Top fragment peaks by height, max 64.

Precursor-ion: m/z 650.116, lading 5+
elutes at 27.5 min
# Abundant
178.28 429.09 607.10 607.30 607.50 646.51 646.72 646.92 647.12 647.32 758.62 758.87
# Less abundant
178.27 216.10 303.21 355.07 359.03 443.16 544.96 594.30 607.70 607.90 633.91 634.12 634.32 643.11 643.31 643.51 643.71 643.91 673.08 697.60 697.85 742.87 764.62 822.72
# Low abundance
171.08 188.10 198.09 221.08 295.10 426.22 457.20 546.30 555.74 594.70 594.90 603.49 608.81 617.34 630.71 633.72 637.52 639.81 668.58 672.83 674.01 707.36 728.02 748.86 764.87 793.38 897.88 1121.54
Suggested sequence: unknown

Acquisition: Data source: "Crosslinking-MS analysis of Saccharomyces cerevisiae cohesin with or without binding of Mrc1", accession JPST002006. Organism of origin: Saccharomyces cerevisiae. Crosslinking mass spectrometry of purified Saccharomyces cerevisiae cohesin mixed with the replication fork factors Tof1-Csm3 and Chl1, with or without Mrc1, was used to map direct protein contacts between replisome components and cohesin. Crosslinked peptides were enriched by size exclusion chromatography fractionation before LC-MS. Experimental condition: material: purified proteins (cohesin, Tof1-Csm3, Chl1); treatment: with Mrc1; extract: size exclusion chromatography crosslink enrichment; fraction: SEC fraction 7. Enzyme: trypsin. The experiment used Orbitrap Fusion Lumos as its mass spectrometer.